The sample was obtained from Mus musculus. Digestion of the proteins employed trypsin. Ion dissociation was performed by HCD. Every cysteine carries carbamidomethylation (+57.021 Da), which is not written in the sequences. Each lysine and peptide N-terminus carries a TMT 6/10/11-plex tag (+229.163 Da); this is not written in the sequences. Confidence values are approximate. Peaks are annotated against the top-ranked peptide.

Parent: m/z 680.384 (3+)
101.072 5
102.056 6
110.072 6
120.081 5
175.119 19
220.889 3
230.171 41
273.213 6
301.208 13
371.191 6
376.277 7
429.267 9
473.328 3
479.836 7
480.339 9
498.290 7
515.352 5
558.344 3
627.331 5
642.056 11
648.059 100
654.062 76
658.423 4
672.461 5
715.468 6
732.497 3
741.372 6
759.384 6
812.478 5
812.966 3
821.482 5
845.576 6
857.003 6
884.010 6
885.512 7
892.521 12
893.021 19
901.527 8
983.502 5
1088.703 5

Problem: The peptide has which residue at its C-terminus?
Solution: That is arginine (R).

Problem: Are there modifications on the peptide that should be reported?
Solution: Yes. Present: phosphorylation on S3.

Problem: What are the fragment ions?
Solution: 175.12 (y1); 732.50 (y4); 845.58 (y5); 479.84 (y6²⁺); 301.21 (b1); 429.27 (b2); 515.35 (y2-NH3); 715.47 (y4-NH3); 498.29 (b3-H3PO4); 627.33 (b4-H3PO4); 741.37 (b5-H3PO4); 983.50 (b7-H3PO4); 273.21 (a1); 101.07 (imm(Q)); 102.06 (imm(E)); 230.17 (whole tag)

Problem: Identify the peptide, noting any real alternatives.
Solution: AQS[+79.9663]ENLELLSLKR (prob. 99%)

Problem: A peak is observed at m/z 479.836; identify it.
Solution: You are looking at y6²⁺ at m/z 479.836, which corresponds to the last 6 residues (LLSLKR), charge 2+.

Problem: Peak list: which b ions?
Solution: b1 and b2.

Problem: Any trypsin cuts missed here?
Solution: The number of missed sites is 1: after K12.